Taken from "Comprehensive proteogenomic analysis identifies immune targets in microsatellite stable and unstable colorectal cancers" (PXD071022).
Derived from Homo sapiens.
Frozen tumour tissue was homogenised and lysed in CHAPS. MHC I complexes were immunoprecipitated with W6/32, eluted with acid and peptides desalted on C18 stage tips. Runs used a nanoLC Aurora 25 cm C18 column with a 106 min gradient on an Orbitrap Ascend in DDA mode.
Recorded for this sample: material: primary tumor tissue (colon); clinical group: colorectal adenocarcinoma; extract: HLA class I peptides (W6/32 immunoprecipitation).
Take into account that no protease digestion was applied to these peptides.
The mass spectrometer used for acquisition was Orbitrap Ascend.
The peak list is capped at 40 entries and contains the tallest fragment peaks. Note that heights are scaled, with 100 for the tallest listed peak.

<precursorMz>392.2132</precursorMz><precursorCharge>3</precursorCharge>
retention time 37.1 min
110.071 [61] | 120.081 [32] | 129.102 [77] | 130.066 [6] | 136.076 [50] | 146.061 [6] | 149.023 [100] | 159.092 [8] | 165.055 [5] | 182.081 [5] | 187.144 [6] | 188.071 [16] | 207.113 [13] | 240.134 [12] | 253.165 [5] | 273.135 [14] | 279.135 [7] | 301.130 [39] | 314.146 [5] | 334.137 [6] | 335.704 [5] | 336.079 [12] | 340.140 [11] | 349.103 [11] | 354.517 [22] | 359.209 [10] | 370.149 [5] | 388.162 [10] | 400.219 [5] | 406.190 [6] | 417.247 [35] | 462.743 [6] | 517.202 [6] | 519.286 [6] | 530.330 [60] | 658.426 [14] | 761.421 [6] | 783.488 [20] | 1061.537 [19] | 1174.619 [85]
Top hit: HYSEKLREL (confident, 99%)
Mods: none
Theoretical neutral mass: 1173.6142 Da
Precursor error: +3.0 ppm
Explained intensity: 48%
Bonds covered: 6 of 8
Source protein: Serine/threonine-protein kinase Nek6 (NEK6, Q9HC98)
Protein positions: 273-281
Taxon: Homo sapiens
Assignments:
| m/z | ion |
|---|---|
| 417.247 | y3 +REL |
| 530.330 | y4 +L |
| 658.426 | y5 +K |
| 519.286 | y8++ +YSE |
| 301.130 | b2 +HY |
| 388.162 | b3 +S |
| 517.202 | b4 +E |
| 400.219 | y3-NH3 |
| 370.149 | b3-H2O |
| 314.146 | b5-H2O++ |
| 273.135 | a2 |
| 1174.619 | p |
| 110.071 | H immonium |
| 136.076 | Y immonium |